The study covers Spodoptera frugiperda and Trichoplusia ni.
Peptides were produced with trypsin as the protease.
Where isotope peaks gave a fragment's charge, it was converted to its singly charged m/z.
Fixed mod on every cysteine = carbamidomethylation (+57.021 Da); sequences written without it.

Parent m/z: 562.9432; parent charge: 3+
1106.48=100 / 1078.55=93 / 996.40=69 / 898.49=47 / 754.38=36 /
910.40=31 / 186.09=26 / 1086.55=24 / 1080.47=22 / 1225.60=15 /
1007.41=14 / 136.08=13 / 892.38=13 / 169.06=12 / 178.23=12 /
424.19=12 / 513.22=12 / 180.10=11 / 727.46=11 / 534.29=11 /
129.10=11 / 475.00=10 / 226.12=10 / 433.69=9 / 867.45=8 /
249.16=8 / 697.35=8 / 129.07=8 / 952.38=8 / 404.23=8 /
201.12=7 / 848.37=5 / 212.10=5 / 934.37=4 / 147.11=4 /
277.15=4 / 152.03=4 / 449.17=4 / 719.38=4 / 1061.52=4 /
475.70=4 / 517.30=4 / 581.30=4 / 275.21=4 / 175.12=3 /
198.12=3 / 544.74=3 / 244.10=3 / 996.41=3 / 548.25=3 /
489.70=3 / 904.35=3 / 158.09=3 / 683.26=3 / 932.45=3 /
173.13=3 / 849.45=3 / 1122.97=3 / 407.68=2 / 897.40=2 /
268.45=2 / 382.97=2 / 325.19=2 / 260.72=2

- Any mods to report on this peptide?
  Yes. Present: oxidation on M5 and deamidation on N13.

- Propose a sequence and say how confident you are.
  1. GQYLM(+15.99)PNIGYGSN(+0.98)KK - 95%

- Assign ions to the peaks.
  - 1078.55: y10
- 754.38: y7
- 186.09: b2
- 1225.60: y11
- 136.08: Imm-Y
- 169.06: b2-17
- 424.19: int. YLM(+15.99)
- 534.29: y5
- 129.10: y1-18
- 867.45: y8
- 697.35: y6
- 147.11: y1
- 1061.52: y10-17
- 275.21: y2
- 158.09: a2
- 849.45: y8-18
- 325.19: int. PNI

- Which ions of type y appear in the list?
  y1, y2, y5, y6, y7, y8, y10 and y11.